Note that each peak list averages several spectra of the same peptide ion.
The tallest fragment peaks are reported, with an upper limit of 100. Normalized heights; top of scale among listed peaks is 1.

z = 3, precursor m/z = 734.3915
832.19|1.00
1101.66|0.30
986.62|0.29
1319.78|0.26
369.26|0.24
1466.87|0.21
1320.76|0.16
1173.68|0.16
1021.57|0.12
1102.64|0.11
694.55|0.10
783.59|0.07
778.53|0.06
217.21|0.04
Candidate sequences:
* GIPVATPVFFADTQDPELRK - 0.90
Mods: none | Molecular formula: C101H157N25O30 | Matched intensity: 77% | Backbone bonds with an ion: 6 of 19 | Order not shown by the fragments: G1-T6, F10-A11, T13-K20
Ion assignments: 783.59 = y(13)++, 832.19 = y(14)++, 986.62 = y(8), 1101.66 = y(9), 1102.64 = y(9) 13C, 1319.78 = y(11), 1320.76 = y(11) 13C, 1466.87 = y(12)

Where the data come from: Taxonomy: Zea mays. The technique used to fragment the peptides was HCD. MS2 resolution: low (0.5 m/z tolerance).